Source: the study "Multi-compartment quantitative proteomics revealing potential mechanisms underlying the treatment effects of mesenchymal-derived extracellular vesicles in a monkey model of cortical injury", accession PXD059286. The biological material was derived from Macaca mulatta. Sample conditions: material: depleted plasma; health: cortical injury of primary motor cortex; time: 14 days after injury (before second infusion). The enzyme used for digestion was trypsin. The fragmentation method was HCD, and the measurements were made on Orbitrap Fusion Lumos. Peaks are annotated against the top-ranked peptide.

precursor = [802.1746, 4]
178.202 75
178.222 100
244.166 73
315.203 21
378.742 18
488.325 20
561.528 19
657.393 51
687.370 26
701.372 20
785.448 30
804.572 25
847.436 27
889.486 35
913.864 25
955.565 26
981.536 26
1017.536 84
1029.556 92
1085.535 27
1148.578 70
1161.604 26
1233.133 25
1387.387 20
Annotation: 1029.556 is y20(2+) | 1017.536 is b9 | 244.166 is y2 | 1148.578 is b10 | 657.393 is y7 | 889.486 is b8 | 785.448 is y8 | 955.565 is y10 | 315.203 is y3 | 488.325 is b4
Ranking:
1. KLFVTNGEQMPFSEVKALC(cam)AGLQATVAAPK [0.90]
Molecular formula: C143H233N37O42S2
Calculated monoisotopic mass: 3204.6675 Da
Matched intensity: 52%
Bond coverage: 9 of 29
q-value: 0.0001
Precursor neutral mass: 3204.669 Da